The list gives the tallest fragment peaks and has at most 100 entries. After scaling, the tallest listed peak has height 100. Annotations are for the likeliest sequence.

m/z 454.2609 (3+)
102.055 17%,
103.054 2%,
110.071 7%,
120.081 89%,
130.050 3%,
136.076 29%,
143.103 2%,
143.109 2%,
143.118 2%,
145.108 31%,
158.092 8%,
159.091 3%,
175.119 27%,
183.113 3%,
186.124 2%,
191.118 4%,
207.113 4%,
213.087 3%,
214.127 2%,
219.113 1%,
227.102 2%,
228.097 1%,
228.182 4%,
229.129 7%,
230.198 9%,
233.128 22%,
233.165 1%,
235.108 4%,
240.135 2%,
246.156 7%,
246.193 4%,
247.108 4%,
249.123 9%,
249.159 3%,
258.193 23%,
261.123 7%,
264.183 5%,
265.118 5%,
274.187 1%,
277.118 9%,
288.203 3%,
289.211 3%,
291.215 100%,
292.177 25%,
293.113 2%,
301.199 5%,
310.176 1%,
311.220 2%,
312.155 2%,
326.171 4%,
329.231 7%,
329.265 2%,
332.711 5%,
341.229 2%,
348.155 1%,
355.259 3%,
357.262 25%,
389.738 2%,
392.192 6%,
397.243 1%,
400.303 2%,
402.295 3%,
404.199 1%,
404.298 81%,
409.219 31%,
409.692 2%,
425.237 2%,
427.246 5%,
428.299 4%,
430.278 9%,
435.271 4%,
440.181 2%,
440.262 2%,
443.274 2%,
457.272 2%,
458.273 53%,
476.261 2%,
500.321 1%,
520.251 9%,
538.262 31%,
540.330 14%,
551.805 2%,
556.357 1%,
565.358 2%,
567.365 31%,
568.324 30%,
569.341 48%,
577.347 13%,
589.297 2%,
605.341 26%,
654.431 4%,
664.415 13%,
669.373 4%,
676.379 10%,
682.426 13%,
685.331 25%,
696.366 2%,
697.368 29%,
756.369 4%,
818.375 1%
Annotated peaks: 291.215 y1; 120.081 immonium F; 404.298 y2; 567.365 y3; 145.108 cleaved tag; 568.324 b3; 697.368 b4; 136.076 immonium Y; 292.177 b1; 233.128 int. PY-CO; 102.055 immonium E; 540.330 a3; 664.415 y4; 261.123 int. PY; 264.183 a1; 332.711 y4++; 427.246 a2; 669.373 a4; 227.102 int. EP; 274.187 y1-NH3
Best match: [iTRAQ4plex]-FYLEPYLK[iTRAQ4plex], probability 0.99
Modified residues: an iTRAQ 4-plex tag on the N-terminus and an iTRAQ 4-plex tag on K8; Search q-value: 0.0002; Source protein: Cytochrome b-c1 complex subunit 7 (Uqcrb, Q9D855); Location: 89-96

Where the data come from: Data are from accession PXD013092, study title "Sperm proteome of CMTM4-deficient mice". organism=Mus musculus. Protease: trypsin. Measured on Q Exactive.